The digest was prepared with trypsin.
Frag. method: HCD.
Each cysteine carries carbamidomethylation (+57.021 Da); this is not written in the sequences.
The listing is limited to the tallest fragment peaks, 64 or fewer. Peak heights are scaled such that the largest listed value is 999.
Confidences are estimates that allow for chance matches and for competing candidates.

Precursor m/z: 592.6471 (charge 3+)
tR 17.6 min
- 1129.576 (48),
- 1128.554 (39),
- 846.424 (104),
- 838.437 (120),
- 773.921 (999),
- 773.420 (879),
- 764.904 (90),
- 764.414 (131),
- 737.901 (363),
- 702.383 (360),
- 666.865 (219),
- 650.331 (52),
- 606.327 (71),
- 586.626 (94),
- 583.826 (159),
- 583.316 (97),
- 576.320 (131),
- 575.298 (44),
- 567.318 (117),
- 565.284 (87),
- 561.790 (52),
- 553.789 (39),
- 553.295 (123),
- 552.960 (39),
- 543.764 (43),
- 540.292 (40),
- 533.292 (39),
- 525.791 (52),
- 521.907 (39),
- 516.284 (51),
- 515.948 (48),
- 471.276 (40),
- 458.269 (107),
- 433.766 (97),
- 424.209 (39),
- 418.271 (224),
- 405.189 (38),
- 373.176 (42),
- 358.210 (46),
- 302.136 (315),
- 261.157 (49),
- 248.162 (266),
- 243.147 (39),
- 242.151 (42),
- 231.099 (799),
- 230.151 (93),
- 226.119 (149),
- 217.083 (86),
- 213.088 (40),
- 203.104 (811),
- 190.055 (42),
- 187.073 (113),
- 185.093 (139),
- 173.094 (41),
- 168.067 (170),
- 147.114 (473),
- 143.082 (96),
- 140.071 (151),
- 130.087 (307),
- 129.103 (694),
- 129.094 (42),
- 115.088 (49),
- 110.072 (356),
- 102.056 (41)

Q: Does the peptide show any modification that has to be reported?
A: Yes. Modification(s): deamidation on N13.

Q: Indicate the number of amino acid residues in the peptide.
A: It has 17 residues.

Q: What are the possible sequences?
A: {"TEAAATTRKPESN(+0.98)AVTK": "99%"}

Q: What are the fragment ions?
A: y(1) (147.114), y(2) (248.162), y(4) (418.271), y(5) (533.292), y(8) (846.424), y(12)++ (666.865), y(13)++ (702.383), y(14)++ (737.901), y(15)++ (773.420), y(15)+++ (515.948), b(2) (231.099), b(3) (302.136), b(4) (373.176), y(1)-H2O (129.103), y(1)-NH3 (130.087), y(2)-H2O (230.151), y(15)-H2O++ (764.414), y(15)-NH3++ (764.904), b(2)-H2O (213.088), a(2) (203.104), internal AA-CO (115.088), internal AA (143.082), internal AT (173.094), internal N(+0.98)A (187.073), internal ES (217.083), imm E (102.056), y(15)+++ iso1 (516.284), y(15)++ iso1 (773.921)